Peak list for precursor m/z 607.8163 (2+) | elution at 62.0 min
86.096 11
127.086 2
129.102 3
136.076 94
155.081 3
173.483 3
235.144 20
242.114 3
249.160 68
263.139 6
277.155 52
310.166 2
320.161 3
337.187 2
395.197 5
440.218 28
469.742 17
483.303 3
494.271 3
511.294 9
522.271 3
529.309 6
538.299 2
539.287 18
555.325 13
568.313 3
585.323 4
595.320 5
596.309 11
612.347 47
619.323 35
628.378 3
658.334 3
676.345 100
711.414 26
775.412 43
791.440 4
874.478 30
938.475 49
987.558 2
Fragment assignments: y(4)+ 522.271, y(5)+ +P 619.323, y(5)++ 310.166, y(6)+ +G 676.345, y(7)+ +V 775.412, y(8)+ +Y 938.475, y(8)++ 469.742, b(2)+ +YL 277.155, b(3)+ +Y 440.218, b(4)+ +V 539.287, b(5)+ +G 596.309, y(5)-CH4SO+ 555.325, y(6)-CH4SO+ 612.347, y(6)-H2O+ 658.334, y(7)-CH4SO+ 711.414, y(8)-CH4SO+ 874.478, y(9)-CH4SO+ 987.558, a(2)+ 249.160, a(4)+ 511.294, a(5)+ 568.313, internal-GP-CO 127.086, internal-GP 155.081, internal-YV-CO 235.144, internal-GPS 242.114, internal-YV 263.139, internal-YVG 320.161, immonium L/I 86.096, immonium Y 136.076
First choice: YLYVGPSLRM[Oxidation] (prob. 0.99)
Molecular formula: C56H87N13O15S
Calculated monoisotopic mass: 1213.6165 Da
Precursor mass error: +1.2 ppm
Intensity explained: 94%
Backbone bonds with an ion: 5 of 9
Stretches of unproven order: Y1-L2, S7-M10

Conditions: Taxonomy: Homo sapiens. Sample conditions: run type: fraction series; strain: SK-N-MC expressing HLA-A*02:01; material: cells; health: Ewing sarcoma; treatment: interferon gamma; dose: 100 IU/mL; time: 24 h; extract: HLA class I peptides (bb7.2 immunoprecipitation); fraction: 6. The peptides were measured without protease digestion. MS instrument: Orbitrap Fusion | fragmentation: HCD.